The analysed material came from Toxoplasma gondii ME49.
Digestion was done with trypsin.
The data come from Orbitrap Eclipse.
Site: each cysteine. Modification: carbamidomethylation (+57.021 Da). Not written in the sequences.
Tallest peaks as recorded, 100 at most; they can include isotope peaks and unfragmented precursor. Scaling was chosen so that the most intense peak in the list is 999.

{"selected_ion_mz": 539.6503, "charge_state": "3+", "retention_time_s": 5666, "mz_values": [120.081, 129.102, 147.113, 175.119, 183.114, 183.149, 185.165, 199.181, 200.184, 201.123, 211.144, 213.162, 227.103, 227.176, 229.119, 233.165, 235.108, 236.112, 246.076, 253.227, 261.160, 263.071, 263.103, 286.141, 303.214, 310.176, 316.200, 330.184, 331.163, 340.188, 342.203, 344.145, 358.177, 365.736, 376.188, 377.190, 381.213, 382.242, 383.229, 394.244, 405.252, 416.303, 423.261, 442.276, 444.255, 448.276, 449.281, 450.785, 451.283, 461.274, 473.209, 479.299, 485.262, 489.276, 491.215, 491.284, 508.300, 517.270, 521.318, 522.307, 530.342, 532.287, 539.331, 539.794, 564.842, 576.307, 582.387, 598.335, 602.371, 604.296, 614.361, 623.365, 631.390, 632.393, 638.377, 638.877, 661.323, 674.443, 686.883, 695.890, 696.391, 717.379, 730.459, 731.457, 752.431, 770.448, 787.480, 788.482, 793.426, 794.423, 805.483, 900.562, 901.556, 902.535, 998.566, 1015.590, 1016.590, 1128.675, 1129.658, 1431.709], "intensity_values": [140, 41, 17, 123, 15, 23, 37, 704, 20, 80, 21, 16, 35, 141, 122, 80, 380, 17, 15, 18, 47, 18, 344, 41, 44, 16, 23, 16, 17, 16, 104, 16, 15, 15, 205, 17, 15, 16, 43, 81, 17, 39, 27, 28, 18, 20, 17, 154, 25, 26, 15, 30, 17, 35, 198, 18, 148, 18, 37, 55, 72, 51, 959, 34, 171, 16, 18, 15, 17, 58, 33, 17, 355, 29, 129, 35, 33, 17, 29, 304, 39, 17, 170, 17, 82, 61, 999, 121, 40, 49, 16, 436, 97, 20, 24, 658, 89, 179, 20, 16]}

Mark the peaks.
m/z 175.119: y1 +R
m/z 303.214: y2 +K
m/z 416.303: y3 +L
m/z 530.342: y4 +N
m/z 631.390: y5 +T
m/z 316.200: y5++
m/z 730.459: y6 +V
m/z 365.736: y6++
m/z 787.480: y7 +G
m/z 394.244: y7++
m/z 900.562: y8 +L
m/z 450.785: y8++
m/z 1015.590: y9 +D
m/z 508.300: y9++
m/z 1128.675: y10 +L
m/z 564.842: y10++
m/z 638.377: y11++ +F
m/z 695.890: y12++ +D
m/z 752.431: y13++ +I
m/z 227.176: b2 +LI
m/z 342.203: b3 +D
m/z 489.276: b4 +F
m/z 717.379: b6 +LD
m/z 614.361: y5-NH3
m/z 770.448: y7-NH3
m/z 442.276: y8-NH3++
m/z 998.566: y9-NH3
m/z 686.883: y12-H2O++
m/z 199.181: a2
m/z 461.274: a4
m/z 183.114: int(VT-H2O)
m/z 201.123: int(VT)
m/z 229.119: int(ID)
m/z 233.165: int(FL-CO)
m/z 235.108: int(DF-CO)
m/z 261.160: int(FL)
m/z 263.103: int(DF)
m/z 286.141: int(DLG)
m/z 376.188: int(IDF)
m/z 491.215: int(DFLD)
m/z 120.081: imm(F)
m/z 200.184: a2 M+1
m/z 236.112: int(DF-CO) M+1
m/z 377.190: int(IDF) M+1
m/z 451.283: y8++ M+1
m/z 632.393: y5 M+1
m/z 638.877: y11++ M+1
m/z 696.391: y12++ M+1
m/z 731.457: y6 M+1
m/z 788.482: y7 M+1
m/z 1016.590: y9 M+1

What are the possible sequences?
LIDFLDLGVTNLKR
Match confidence: very high, 99%

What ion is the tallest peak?
m/z 787.480 is assigned as y7, that is, the last 7 residues (GVTNLKR), charge 1+.

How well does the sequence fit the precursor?
A theoretical m/z of 539.6505 puts the error at -0.4 ppm.